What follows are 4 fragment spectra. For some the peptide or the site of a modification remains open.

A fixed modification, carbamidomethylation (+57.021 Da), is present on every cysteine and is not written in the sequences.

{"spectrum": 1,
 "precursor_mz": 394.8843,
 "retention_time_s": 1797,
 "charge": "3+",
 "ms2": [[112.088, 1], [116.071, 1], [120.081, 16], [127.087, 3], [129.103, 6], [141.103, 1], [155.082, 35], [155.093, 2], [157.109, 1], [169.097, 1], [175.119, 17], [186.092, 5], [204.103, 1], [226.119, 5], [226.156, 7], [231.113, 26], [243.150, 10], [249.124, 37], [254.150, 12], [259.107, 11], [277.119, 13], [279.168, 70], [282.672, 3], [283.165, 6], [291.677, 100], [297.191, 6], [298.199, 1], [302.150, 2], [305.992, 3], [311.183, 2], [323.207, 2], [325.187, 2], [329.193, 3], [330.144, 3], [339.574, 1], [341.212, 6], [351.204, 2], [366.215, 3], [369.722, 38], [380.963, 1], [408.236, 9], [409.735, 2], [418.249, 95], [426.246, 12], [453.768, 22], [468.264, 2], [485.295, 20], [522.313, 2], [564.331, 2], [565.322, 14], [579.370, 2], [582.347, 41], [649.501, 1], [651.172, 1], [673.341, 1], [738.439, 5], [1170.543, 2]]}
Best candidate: EFAPGVPPGRR
P(correct): 0.99
Calculated mass: 1181.6305 Da
Mass error: +0.4 ppm
Share of listed intensity explained: 86%
Taxon: Homo sapiens
Ions assigned: Imm-R-NH3 112.088; Imm-F 120.081; PG-CO internal 127.087; AP-CO internal 141.103; PG internal 155.082; y1-H2O 157.109; AP internal 169.097; y1 175.119; APG internal 226.119; y4++ 243.150; a2 249.124; PGV internal 254.150; b2-H2O 259.107; b2 277.119; y8+++ 279.168; y5-NH3++ 283.165; y5++ 291.677; PGR internal 311.183; APGV internal 325.187; b3-H2O 330.144; y6++ 341.212; PGVP internal 351.204; y7++ 369.722; PPGR internal 408.236; y8-NH3++ 409.735; y8++ 418.249; y9++ 453.768; y4-NH3 468.264; y4 485.295; y5-NH3 565.322; y5 582.347; y7 738.439

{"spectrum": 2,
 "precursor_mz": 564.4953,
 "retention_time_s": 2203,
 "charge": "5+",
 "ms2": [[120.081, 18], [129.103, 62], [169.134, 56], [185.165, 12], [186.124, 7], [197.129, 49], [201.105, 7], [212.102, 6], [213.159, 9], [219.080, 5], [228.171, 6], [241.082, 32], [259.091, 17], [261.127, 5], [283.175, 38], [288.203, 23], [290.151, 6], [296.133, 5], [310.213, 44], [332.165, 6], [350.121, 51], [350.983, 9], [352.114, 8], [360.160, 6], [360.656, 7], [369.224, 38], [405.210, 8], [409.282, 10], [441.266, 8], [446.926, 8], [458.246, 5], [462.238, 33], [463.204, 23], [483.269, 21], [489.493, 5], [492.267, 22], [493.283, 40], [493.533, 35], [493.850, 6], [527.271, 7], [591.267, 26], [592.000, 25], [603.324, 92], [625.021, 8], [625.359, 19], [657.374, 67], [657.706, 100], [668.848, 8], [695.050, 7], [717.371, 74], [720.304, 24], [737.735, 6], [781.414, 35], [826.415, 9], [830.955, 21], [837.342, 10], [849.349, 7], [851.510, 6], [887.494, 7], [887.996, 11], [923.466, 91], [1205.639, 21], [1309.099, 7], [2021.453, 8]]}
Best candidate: M(+15.99)AMLQEEPVIVKPMPGKPNTQNPPR
P(correct): 0.90
Alternative assignments: MAM(+15.99)LQEEPVIVKPMPGKPNTQNPPR, 0.10
Localization is not certain.
Calculated mass: 2817.4340 Da
Mass error: +2.2 ppm
Share of listed intensity explained: 75%
Taxon: Homo sapiens
Ions assigned (top candidate): PV-CO internal 169.134; VI-CO internal 185.165; GK internal 186.124; PV internal 197.129; PN internal 212.102; VI internal 213.159; b2 219.080; VK internal 228.171; EE-H2O internal 241.082; EE internal 259.091; PGK internal 283.175; PVI internal 310.213; b3 350.121; y3 369.224; PVIV internal 409.282; y8++ 462.238; b4 463.204; y4 483.269; b5 591.267; y16+++ 592.000; y11++ 603.324; y17+++ 625.021; y18+++ 657.374; y18+++ M+1 657.706; y12++ 668.848; y13++ 717.371; b6 720.304; y14++ 781.414; y7 826.415; y15++ 830.955; b7 849.349; y16++ 887.494; y16++ M+1 887.996; y8 923.466; y11 1205.639

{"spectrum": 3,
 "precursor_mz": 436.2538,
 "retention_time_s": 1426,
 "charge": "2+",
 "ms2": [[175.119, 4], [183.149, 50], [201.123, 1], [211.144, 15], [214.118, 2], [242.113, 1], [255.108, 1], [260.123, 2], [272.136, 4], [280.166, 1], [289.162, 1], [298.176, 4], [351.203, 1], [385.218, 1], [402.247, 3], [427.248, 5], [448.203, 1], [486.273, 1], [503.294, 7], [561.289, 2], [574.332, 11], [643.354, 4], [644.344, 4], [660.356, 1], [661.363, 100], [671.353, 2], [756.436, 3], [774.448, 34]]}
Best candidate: PLSATLNR
P(correct): 0.99
Calculated mass: 870.4923 Da
Mass error: +0.8 ppm
Share of listed intensity explained: 95%
Taxon: Homo sapiens
Ions assigned: y1 175.119; a2 183.149; LS internal 201.123; b2 211.144; SAT-H2O internal 242.113; SAT internal 260.123; y2-NH3 272.136; b3-H2O 280.166; y2 289.162; b3 298.176; b4-H2O 351.203; y3-NH3 385.218; y3 402.247; p-H2O++ 427.248; y4 503.294; y5 574.332; y6-H2O 643.354; y6 661.363; y7-H2O 756.436; y7 774.448

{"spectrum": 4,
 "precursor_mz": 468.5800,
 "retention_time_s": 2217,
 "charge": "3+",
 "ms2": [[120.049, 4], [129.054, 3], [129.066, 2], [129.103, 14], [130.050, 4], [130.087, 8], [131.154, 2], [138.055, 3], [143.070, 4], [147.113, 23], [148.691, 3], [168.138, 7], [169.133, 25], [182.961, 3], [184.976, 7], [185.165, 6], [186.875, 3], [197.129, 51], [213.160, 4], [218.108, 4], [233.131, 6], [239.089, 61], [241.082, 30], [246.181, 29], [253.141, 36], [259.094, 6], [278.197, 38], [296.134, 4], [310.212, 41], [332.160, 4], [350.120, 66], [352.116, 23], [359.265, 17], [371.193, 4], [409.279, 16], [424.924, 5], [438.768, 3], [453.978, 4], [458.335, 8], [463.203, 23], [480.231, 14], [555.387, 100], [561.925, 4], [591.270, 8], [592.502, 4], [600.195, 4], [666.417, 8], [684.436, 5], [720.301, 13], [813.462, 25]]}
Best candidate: M(+15.99)AMLQEEPVIVK
P(correct): 0.55
Alternative assignments: MAM(+15.99)LQEEPVIVK, 0.40
Localization is not certain.
Taxon: Homo sapiens
Ions assigned (top candidate): a1 120.049; y1-H2O 129.103; y1-NH3 130.087; y1 147.113; PV-CO internal 169.133; VI-CO internal 185.165; PV internal 197.129; VI internal 213.160; EE-H2O internal 241.082; y2 246.181; EE internal 259.094; y5++ 278.197; PVI internal 310.212; b3 350.120; y3 359.265; LQE internal 371.193; PVIV internal 409.279; y4 458.335; b4 463.203; y5 555.387; y6-H2O 666.417; y6 684.436; b6 720.301

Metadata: Taxon: Homo sapiens. Proteins were cut into peptides with trypsin. Fragmented by HCD.